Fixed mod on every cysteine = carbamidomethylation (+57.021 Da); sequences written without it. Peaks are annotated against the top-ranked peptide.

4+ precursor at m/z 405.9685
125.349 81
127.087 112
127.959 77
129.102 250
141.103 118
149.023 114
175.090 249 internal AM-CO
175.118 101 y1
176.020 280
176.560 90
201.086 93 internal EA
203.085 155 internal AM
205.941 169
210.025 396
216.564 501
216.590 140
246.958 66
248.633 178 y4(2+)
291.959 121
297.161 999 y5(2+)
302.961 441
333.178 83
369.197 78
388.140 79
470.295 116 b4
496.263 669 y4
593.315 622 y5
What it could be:
1. LKLDVGEAMAPPSHR (good)
Calculated monoisotopic mass: 1619.8454 Da
Precursor error: -0.3 ppm
Matched intensity: 50%
Backbone bonds with an ion: 4 of 14
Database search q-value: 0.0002
From protein: Proline-, glutamic acid- and leucine-rich protein 1 (PELP1, Q8IZL8)
Position in protein: 497-511
Residues whose order the peaks leave open: L1-D4, V5-A10, P12-H14

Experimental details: The sample originates from Homo sapiens. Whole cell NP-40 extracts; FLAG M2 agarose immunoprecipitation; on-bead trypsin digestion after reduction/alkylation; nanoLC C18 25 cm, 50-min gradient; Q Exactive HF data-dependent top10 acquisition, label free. Sample conditions: strain: HEK293; material: cells; extract: FLAG immunoprecipitation. Digest: trypsin. MS instrument: Q Exactive HF | fragmentation: HCD.